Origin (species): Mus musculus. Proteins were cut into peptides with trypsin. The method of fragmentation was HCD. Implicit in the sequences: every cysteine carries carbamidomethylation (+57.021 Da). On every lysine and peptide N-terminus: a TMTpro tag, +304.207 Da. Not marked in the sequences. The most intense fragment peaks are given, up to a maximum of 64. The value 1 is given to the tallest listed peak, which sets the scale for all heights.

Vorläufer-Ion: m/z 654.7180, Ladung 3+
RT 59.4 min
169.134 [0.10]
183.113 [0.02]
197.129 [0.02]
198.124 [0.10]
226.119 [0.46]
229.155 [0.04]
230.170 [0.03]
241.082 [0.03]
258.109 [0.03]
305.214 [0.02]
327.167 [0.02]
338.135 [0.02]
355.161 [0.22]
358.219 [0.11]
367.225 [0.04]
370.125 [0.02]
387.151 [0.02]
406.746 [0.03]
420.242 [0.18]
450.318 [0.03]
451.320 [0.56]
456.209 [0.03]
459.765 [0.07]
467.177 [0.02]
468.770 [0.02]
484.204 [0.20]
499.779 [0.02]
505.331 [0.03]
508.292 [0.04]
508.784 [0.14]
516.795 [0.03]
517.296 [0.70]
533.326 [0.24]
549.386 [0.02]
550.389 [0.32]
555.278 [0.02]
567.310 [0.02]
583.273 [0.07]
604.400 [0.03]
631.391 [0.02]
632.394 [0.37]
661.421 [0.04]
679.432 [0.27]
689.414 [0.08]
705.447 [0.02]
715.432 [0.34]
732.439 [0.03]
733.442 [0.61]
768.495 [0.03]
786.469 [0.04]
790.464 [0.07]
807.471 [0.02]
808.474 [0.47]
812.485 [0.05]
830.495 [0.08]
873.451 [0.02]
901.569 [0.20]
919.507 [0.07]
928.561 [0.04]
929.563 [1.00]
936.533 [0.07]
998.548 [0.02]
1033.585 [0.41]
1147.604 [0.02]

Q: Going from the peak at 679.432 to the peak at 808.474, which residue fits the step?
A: The step is 129.042; glutamate (E) has residue mass 129.043 and matches it.

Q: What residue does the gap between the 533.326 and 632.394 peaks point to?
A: The residue matching the gap of 99.068 is valine (V), residue mass 99.068.

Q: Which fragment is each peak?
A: y(1)+ +K (451.32); y(2)+ +V (550.39); y(3)+ +E (679.43); y(4)+ +E (808.47); y(5)+ +Q (936.53); y(5)++ (468.77); y(6)+ +P (1033.59); y(6)++ (517.30); b(1)+ +D (420.24); b(2)+ +I (533.33); b(3)+ +V (632.39); b(4)+ +T (733.44); b(5)+ +P (830.50); b(6)+ +V (929.56); y(3)-H2O+ (661.42); y(4)-H2O+ (790.46); y(5)-NH3+ (919.51); y(5)-H2O++ (459.77); y(6)-H2O++ (508.29); y(6)-NH3++ (508.78); b(4)-H2O+ (715.43); b(5)-H2O+ (812.49); a(2)+ (505.33); a(3)+ (604.40); a(4)+ (705.45); a(6)+ (901.57); int. PV-CO (169.13); int. PV (197.13); int. PQ-CO (198.12); int. PQ (226.12); int. QE (258.11); int. PQE (355.16); int. QEE (387.15); int. PQEE (484.20); int. PQEEV (583.27); intact tag (305.21)

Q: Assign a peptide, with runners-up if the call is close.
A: DIVTPVPQEEVK
Estimated confidence: firm

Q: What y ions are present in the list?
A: y1, y2, y3, y4, y5 and y6.

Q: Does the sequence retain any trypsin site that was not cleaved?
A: No, none.